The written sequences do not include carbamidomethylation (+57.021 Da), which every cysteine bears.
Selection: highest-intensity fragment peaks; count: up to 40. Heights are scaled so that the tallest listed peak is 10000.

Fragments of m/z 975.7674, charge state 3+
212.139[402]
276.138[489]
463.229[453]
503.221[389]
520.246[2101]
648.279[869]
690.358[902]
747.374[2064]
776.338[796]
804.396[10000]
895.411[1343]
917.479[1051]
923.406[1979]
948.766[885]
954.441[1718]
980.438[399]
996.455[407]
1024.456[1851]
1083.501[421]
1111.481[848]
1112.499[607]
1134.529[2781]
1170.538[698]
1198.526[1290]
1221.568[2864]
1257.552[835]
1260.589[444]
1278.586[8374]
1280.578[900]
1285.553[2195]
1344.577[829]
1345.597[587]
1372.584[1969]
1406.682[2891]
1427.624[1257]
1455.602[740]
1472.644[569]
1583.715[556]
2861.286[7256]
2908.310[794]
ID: [Acetyl]-TTCSRQFTSSSSM[Oxidation]KGSCGIGGGIGGGSSR
Confidence: high, 99%
PTMs: acetylation on the N-terminus and oxidation on M13
Theoretical neutral mass: 2924.2811 Da
Share of listed intensity explained: 76%
Backbone bonds with an ion: 18 of 28
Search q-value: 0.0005
Observed mass: 2924.280 Da
Order not fixed by the main ion series: T1-R5, C17-G18, G22-I23, G25-R29
Peak identities: 804.396 (y10); 1278.586 (y15); 1406.682 (y16); 1221.568 (y14); 1134.529 (y13); 1285.553 (b11); 520.246 (y6); 747.374 (y9); 923.406 (b7); 1372.584 (b12); 1024.456 (b8); 954.441 (precursor-CH4SO+++); 895.411 (a7); 1198.526 (b10); 917.479 (y11); 690.358 (y8); 648.279 (b5); 1111.481 (b9); 1257.552 (a11); 776.338 (b6); 1583.715 (b14-CH4SO); 276.138 (internal M[Oxidation]K); 463.229 (y5); 1260.589 (y15-H2O); 996.455 (a8); 503.221 (y6-NH3)

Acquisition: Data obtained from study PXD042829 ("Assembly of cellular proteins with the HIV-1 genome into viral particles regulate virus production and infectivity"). Organism of origin: Homo sapiens. Recorded for this sample: strain: SupT1; material: Flag immunoprecipitate from cell lysate. The digest was prepared with trypsin. Mass spectrometer: Q Exactive. Processing: isotope clusters collapsed and converted to charge 1; other peaks left as measured.